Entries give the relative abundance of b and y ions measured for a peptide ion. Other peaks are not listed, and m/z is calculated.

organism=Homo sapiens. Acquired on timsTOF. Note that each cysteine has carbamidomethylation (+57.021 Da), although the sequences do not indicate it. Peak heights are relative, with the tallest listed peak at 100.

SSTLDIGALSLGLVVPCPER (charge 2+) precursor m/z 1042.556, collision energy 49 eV
1580.883 (8) [y15]
1467.799 (40) [y14]
1339.740 (39) [y12]
1228.678 (25) [b13]
1226.656 (7) [y11]
1139.624 (47) [y10]
1115.594 (37) [b12]
1026.540 (18) [y9]
969.519 (65) [y8]
945.489 (26) [b10]
858.457 (44) [b9]
856.435 (31) [y7]
757.366 (81) [y6]
745.373 (100) [b8]
674.336 (32) [b7]
658.298 (84) [y5]
617.314 (49) [b6]
561.245 (59) [y4]
504.230 (22) [b5]
401.214 (58) [y3]

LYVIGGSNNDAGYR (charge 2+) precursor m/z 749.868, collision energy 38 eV
1222.581 (90) [y12]
1123.513 (50) [y11]
1010.429 (92) [y10]
953.407 (100) [y9]
896.386 (65) [y8]
809.354 (92) [y7]
376.223 (59) [b3]

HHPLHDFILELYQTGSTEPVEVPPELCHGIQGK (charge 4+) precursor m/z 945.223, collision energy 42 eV
1463.731 (50) [y13]
1272.132 (51) [b22++]
1239.627 (61) [b10]
1235.620 (33) [y11]
1213.586 (37) [y22++]
1158.076 (72) [b20++]
1138.567 (28) [y10]
1132.055 (60) [y21++]
1068.026 (60) [y20++]
1060.016 (57) [b18++]
1017.502 (54) [y19++]
995.495 (58) [b17++]
945.475 (62) [y17++]
872.944 (58) [b14++]
830.430 (67) [y15++]
822.420 (47) [b13++]
758.391 (33) [b12++]
676.859 (77) [b11++]
667.848 (57) [y12++]
622.321 (28) [b5]
620.317 (65) [b10++]
618.314 (55) [y11++]
555.796 (100) [b9++]
499.254 (54) [b8++]
442.712 (73) [b7++]
275.125 (39) [b2]

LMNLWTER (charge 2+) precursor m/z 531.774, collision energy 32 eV
949.456 (32) [y7]
818.416 (95) [y6]
704.373 (40) [y5]
591.289 (100) [y4]
472.259 (29) [b4]
405.209 (15) [y3]
359.175 (30) [b3]
304.162 (43) [y2]

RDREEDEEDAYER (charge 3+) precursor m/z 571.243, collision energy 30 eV
911.374 (47) [y7]
782.332 (15) [y6]
769.305 (39) [b12++]
720.797 (48) [y11++]
653.289 (27) [y5]
623.253 (100) [b10++]
587.734 (69) [b9++]
538.262 (39) [y4]
530.221 (24) [b8++]
467.225 (41) [y3]
175.119 (57) [y1]

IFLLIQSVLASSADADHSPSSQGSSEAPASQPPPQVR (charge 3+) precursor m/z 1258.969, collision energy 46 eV
1541.752 (59) [b31++]
1524.219 (93) [y31++]
1477.723 (58) [b30++]
1431.168 (37) [y29++]
1374.626 (46) [y28++]
1339.108 (69) [y27++]
1098.692 (35) [b10]
1027.655 (40) [b9]
914.571 (56) [b8]
908.495 (61) [y8]
821.463 (21) [y7]
815.503 (38) [b7]
754.379 (73) [y15++]
728.471 (32) [b6]
693.404 (82) [y6]
600.412 (27) [b5]
574.315 (100) [y11++]
487.328 (44) [b4]
374.244 (69) [b3]

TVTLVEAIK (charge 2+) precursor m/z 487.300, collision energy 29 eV
827.487 (47) [b8]
773.477 (99) [y7]
672.429 (59) [y6]
559.345 (100) [y5]
460.277 (62) [y4]
415.255 (46) [b4]
331.234 (56) [y3]
302.171 (75) [b3]

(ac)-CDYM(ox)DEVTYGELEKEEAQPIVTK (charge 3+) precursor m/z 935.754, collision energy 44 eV
1384.768 (56) [y12]
1163.062 (42) [y20++]
1142.642 (29) [y10]
1089.544 (40) [y19++]
1014.547 (36) [y9]
967.509 (41) [y17++]
917.975 (41) [y16++]
885.504 (44) [y8]
756.461 (47) [y7]
692.888 (76) [y12++]
685.424 (49) [y6]
571.824 (100) [y10++]
557.366 (53) [y5]
347.229 (88) [y3]

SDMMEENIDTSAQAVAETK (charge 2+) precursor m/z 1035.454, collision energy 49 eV
1476.718 (45) [y14]
1347.675 (57) [y13]
1253.466 (25) [b11]
1233.632 (21) [y12]
1166.434 (38) [b10]
1120.548 (71) [y11]
1065.386 (44) [b9]
1005.521 (52) [y10]
950.359 (35) [b8]
904.473 (46) [y9]
837.275 (93) [b7]
817.441 (61) [y8]
746.404 (54) [y7]
723.232 (52) [b6]
618.346 (95) [y6]
594.190 (51) [b5]
547.309 (58) [y5]
465.147 (31) [b4]
448.240 (95) [y4]
377.203 (100) [y3]
334.107 (72) [b3]
248.160 (44) [y2]

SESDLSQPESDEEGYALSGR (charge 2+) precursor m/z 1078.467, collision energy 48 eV
1409.618 (38) [y13]
1312.565 (21) [y12]
1060.443 (34) [b10]
852.421 (24) [y8]
747.316 (84) [b7]
532.225 (100) [b5]
419.141 (68) [b4]

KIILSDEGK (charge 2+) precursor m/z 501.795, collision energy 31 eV
874.488 (100) [y8]
856.477 (38) [b8]
799.456 (38) [b7]
761.404 (90) [y7]
670.413 (57) [b6]
648.320 (34) [y6]
555.386 (39) [b5]
535.236 (98) [y5]
468.354 (33) [b4]
448.204 (16) [y4]
355.270 (51) [b3]
333.177 (28) [y3]

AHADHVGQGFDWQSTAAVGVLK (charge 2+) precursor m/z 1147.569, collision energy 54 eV
1135.492 (84) [b11]
973.568 (22) [y10]
845.509 (52) [y9]
816.375 (17) [b8]
688.316 (50) [b7]
657.429 (54) [y7]
631.295 (22) [b6]
586.392 (40) [y6]
532.226 (80) [b5]
515.355 (100) [y5]
416.287 (33) [y4]
395.167 (64) [b4]

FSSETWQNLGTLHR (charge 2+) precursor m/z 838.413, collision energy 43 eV
1441.718 (11) [y12]
1225.644 (42) [y10]
1124.596 (33) [y9]
1093.495 (10) [b9]
938.517 (57) [y8]
866.368 (26) [b7]
810.458 (88) [y7]
738.309 (26) [b6]
696.415 (47) [y6]
583.331 (100) [y5]
552.230 (31) [b5]
526.310 (18) [y4]
451.182 (27) [b4]
425.262 (28) [y3]
322.140 (14) [b3]
312.178 (44) [y2]

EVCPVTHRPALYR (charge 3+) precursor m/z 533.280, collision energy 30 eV
1013.564 (21) [y8]
734.896 (18) [y12++]
685.362 (34) [y11++]
619.356 (27) [y5]
605.346 (100) [y10++]
556.820 (38) [y9++]
507.286 (55) [y8++]
456.762 (23) [y7++]
389.149 (12) [b3]
388.232 (28) [y6++]
310.182 (38) [y5++]